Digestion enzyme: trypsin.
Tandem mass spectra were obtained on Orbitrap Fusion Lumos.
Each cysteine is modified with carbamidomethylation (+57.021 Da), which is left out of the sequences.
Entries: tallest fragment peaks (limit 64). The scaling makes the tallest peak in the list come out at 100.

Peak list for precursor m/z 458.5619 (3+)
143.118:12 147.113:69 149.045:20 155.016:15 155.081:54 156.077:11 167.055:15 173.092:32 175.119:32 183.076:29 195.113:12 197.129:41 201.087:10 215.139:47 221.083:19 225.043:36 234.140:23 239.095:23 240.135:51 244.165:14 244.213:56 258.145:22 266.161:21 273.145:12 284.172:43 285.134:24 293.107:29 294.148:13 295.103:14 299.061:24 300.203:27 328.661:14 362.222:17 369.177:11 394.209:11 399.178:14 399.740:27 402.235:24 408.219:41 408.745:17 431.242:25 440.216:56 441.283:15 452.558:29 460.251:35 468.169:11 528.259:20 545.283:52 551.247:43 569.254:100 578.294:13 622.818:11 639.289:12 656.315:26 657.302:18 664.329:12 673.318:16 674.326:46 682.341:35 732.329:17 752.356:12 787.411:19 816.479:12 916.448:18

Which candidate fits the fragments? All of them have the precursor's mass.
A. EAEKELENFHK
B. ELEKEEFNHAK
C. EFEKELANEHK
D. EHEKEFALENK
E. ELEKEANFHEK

A, peptide EAEKELENFHK.

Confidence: secure, 99%
What each peak is: {"y1": 147.113, "a2": 173.092, "b2-H2O": 183.076, "b2": 201.087, "internal EK-H2O": 240.135, "internal EK": 258.145, "y2-H2O": 266.161, "y4++": 273.145, "y2": 284.172, "b5-H2O++": 285.134, "y5-H2O++": 328.661, "y6++": 394.209, "internal NFH": 399.178, "y3": 431.242, "b4-H2O": 440.216, "precursor-H2O+++": 452.558, "y4-NH3": 528.259, "y4": 545.283, "b5-H2O": 569.254, "y9-H2O++": 578.294, "y10++": 622.818, "y5-H2O": 656.315, "y5-NH3": 657.302, "y5": 674.326, "b6-H2O": 682.341, "y6": 787.411, "y7": 916.448}